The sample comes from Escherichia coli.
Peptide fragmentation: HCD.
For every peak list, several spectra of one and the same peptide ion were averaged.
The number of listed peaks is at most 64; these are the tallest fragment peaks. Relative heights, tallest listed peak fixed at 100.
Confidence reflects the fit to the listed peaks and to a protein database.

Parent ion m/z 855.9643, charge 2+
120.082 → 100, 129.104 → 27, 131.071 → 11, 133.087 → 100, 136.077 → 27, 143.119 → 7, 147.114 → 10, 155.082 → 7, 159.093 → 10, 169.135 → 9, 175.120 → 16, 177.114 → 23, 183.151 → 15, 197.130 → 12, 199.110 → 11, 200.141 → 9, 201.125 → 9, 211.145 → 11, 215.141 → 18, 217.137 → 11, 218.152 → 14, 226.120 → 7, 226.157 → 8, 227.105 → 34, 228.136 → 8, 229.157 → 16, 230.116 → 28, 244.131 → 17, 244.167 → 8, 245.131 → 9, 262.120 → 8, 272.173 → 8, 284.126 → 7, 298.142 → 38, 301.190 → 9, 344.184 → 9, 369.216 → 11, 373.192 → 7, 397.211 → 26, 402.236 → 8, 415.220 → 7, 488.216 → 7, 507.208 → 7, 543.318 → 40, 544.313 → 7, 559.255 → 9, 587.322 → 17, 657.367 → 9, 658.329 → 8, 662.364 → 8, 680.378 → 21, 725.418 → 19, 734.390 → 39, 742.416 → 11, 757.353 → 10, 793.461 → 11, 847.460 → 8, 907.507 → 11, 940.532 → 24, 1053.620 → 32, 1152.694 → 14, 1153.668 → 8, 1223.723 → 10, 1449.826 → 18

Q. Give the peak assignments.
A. y1 = 147.114 | y2 = 218.152 | y5 = 543.318 | y6 = 680.378 | y7 = 793.461 | y8 = 940.532 | y9 = 1053.620 | y10 = 1152.694 | y11 = 1223.723 | y13 = 1449.826 | y13++ = 725.418 | b2 = 262.120 | b4 = 488.216 | b5 = 559.255 | b6 = 658.329 | y1-H2O = 129.104 | y2-H2O = 200.141 | y2-NH3 = 201.125 | y6-H2O = 662.364 | parent-NH3++ = 847.460 | int(PEA) = 298.142 | int(PEAV) = 397.211 | int(PEAVLF) = 657.367 | immonium F = 120.082 | y5 isotope = 544.313

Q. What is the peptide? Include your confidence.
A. [Carbamyl]-AFPEAVLFIHPLDAK (confidence 99%)